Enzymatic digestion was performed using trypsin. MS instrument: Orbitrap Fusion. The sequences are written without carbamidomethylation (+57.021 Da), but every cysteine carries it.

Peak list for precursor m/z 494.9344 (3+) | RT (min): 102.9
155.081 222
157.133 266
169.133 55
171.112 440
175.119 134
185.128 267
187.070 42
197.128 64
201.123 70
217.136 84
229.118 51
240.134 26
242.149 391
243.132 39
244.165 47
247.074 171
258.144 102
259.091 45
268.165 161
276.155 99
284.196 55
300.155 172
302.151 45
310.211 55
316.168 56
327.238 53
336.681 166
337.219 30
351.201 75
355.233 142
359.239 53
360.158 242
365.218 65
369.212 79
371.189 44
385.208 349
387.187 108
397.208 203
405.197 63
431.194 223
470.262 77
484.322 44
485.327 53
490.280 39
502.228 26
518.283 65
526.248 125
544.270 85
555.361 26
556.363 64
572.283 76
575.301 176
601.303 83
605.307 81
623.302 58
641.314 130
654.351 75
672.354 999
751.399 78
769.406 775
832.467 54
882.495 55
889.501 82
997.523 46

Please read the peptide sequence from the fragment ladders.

The precursor is at m/z 494.9344, its charge is 3+, and its neutral mass is 1481.781 Da.

y series | from C-terminus | start H2O + H+ (19.018):
y2 276.155: +257.137 = a gap (could be E + K, or R + T, in either order)
y3 405.197: +129.042 = E
y4 518.283: +113.086 = L/I
y5 575.301: +57.018 = G
y6 672.354: +97.053 = P
y7 769.406: +97.052 = P
y8 882.495: +113.089 = L/I
y9 997.523: +115.028 = D
From: last y ion; to: whole peptide (MH+); difference: 485.27 = an unread stretch

In the b series, reading runs from the N-terminus and begins at a proton (1.007):
b2 171.112: +170.105 = a gap (could be A + V, or G + L/I, in either order)
b3 242.149: +71.037 = A
b4 355.233: +113.084 = L/I
b6 601.303: +246.070 = a gap (could be D + M, in either order)

Between the cleavages of b 355.233 and y 997.523, by the precursor mass: 131.04 = M

Reading, N- to C-terminus: (170.105 Da)ALMDLPPGLE(257.137 Da) (unresolved stretches are given as masses). L = Leu or Ile.

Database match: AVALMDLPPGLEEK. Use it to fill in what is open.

Gap 170.105 -> AV (170.106)
Gap 257.137 -> EK (257.138)
Whole peptide: calculated 1481.780 Da, measured 1481.781.

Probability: 99%
Labelled peaks: y2 = 276.16 | y3 = 405.20 | y4 = 518.28 | y5 = 575.30 | y6 = 672.35 | y6^2+ = 336.68 | y7 = 769.41 | y7^2+ = 385.21 | y8 = 882.50 | y9 = 997.52 | b2 = 171.11 | b3 = 242.15 | b4 = 355.23 | b6 = 601.30 | y2-H2O = 258.14 | y3-H2O = 387.19 | y6-H2O = 654.35 | y7-H2O = 751.40 | b4-H2O = 337.22 | a4 = 327.24 | int(PG) = 155.08 | int(AL-CO) = 157.13 | int(AL) = 185.13 | int(DL-CO) = 201.12 | int(DL) = 229.12 | int(LE) = 243.13 | int(MD) = 247.07 | int(EE) = 259.09 | int(PGL) = 268.17 | int(VAL) = 284.20 | int(GLE) = 300.16 | int(ALM) = 316.17 | int(LMD) = 360.16 | int(LPPG) = 365.22 | int(PGLE) = 397.21 | int(ALMD) = 431.19 | int(PGLEE) = 526.25 | int(PPGLEE) = 623.30